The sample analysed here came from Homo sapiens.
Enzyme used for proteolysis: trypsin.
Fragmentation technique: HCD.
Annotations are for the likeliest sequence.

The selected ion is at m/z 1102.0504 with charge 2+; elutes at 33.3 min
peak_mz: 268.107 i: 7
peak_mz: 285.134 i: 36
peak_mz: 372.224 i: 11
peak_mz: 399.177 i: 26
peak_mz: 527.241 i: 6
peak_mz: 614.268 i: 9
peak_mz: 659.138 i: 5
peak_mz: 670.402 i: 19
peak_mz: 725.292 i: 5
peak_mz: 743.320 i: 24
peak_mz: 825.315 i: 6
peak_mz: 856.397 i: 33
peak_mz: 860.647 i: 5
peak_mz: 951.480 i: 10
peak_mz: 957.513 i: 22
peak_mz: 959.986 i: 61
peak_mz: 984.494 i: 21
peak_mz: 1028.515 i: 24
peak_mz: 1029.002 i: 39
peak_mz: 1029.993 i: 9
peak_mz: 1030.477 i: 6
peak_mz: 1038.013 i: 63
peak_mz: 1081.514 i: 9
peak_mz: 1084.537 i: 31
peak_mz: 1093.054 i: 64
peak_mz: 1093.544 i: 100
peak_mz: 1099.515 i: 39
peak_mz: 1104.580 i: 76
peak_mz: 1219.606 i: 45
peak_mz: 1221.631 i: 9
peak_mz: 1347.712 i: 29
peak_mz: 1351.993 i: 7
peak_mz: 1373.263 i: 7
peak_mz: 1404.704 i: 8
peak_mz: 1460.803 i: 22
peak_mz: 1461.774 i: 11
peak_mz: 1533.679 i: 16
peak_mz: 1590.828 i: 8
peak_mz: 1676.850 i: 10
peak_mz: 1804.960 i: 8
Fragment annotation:
m/z 372.224: y3 +PQK
m/z 670.402: y6 +AAR
m/z 957.513: y9 +GTE
m/z 1104.580: y10 +F
m/z 1219.606: y11 +D
m/z 1347.712: y12 +K
m/z 1460.803: y13 +L
m/z 1676.850: y15 +SE
m/z 959.986: y17^2 +NQ
m/z 1028.515: y18^2 +H
m/z 285.134: b2 +FH
m/z 399.177: b3 +N
m/z 527.241: b4 +Q
m/z 614.268: b5 +S
m/z 743.320: b6 +E
m/z 856.397: b7 +L
m/z 984.494: b8 +K
m/z 1099.515: b9 +D
m/z 1533.679: b13
m/z 1029.002: b18^2
m/z 951.480: y17-17^2
m/z 725.292: b6-18
m/z 1081.514: b9-18
m/z 1093.054: prec-18^2
m/z 1093.544: prec-17^2
Peptide candidates:
#1 FHNQSELKDFGTEAARPQK (99%)
Theoretical neutral mass: 2202.0818 Da
Precursor mass error: +2.0 ppm
Matched intensity: 80%
Source protein: Sclerostin (SOST, Q9BQB4)
Protein positions: 173-191
Order not shown by the fragments: G11-E13, A14-R16, P17-Q18